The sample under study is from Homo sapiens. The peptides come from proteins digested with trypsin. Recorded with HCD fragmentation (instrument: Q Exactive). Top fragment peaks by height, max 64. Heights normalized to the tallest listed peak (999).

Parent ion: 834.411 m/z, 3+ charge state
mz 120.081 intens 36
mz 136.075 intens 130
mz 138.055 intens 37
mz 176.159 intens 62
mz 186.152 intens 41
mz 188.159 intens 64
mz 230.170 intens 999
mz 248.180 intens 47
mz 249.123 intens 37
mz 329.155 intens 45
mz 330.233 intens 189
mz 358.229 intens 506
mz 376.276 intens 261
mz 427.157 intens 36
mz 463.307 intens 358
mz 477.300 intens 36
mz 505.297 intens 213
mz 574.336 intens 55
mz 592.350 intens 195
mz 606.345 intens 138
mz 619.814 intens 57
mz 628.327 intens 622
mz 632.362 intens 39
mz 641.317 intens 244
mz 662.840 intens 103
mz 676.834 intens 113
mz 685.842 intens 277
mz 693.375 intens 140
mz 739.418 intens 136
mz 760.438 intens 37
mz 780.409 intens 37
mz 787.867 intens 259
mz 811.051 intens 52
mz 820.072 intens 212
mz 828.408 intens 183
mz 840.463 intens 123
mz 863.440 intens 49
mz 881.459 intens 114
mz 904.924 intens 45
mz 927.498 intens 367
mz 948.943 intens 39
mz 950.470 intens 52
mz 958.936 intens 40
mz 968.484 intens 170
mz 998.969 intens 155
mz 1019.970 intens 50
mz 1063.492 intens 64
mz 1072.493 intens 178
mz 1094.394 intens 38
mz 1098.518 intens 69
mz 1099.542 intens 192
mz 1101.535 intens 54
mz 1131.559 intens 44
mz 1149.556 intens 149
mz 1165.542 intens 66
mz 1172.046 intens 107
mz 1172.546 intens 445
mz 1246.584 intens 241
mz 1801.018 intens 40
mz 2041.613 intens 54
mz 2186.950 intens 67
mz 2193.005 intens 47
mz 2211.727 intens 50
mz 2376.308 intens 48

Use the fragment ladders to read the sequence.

Neutral precursor mass: 2500.211 Da, from m/z 834.411 at charge 3+.

y fragments, read from the C-terminus, starting with one water and one proton (19.018):
y1 376.276: +357.258 = K(+229.16)
y2 463.307: +87.031 = S
y3 592.350: +129.043 = E
y4 739.418: +147.068 = F
y5 840.463: +101.045 = T
y6 927.498: +87.035 = S
y8 1099.542: +172.044 = perhaps D + G (order unknown)
Beyond the last y ion, up to the whole peptide (MH+): 1401.68 = a gap, not read here

Starting from a proton (1.007), the b series reads from the N-terminus:
b1 358.229: +357.222 = Q with the terminal +229.16
b2 505.297: +147.068 = F
b3 606.345: +101.048 = T
b4 693.375: +87.030 = S
b5 780.409: +87.034 = S
b6 881.459: +101.050 = T
b7 968.484: +87.025 = S
b8 1131.559: +163.075 = Y
b9 1246.584: +115.025 = maybe D

The complement of y 1099.542 lies 156.10 from b 1246.584: R

Together the steps give [+229.1629]-QFTSSTSY[115.025]R[172.044]STFESK[+229.1629], with each open stretch written as its mass.

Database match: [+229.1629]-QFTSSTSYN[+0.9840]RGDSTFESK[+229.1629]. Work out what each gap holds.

115.025 Da is N[+0.9840], whose residues add up to 115.027.
172.044 Da is GD, whose residues add up to 172.048.
Calculated mass 2500.212 Da; observed 2500.211 Da.

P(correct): 99%
Ion assignments:
y1: 376.276
y2: 463.307
y3: 592.350
y4: 739.418
y5: 840.463
y6: 927.498
y8: 1099.542
y9²⁺: 628.327
y10²⁺: 685.842
y14²⁺: 904.924
y16²⁺: 998.969
y17²⁺: 1072.493
b1: 358.229
b2: 505.297
b3: 606.345
b4: 693.375
b5: 780.409
b6: 881.459
b7: 968.484
b8: 1131.559
b9: 1246.584
b12²⁺: 787.867
b16²⁺: 1019.970
y3-H2O: 574.336
y9-NH3²⁺: 619.814
y10-H2O²⁺: 676.834
b6-H2O: 863.440
b7-H2O: 950.470
a1: 330.233
a2: 477.300
parent-H2O³⁺: 828.408
int FT: 249.123
int N[+0.9840]RG: 329.155
immonium F: 120.081
immonium Y: 136.075
cleaved tag: 230.170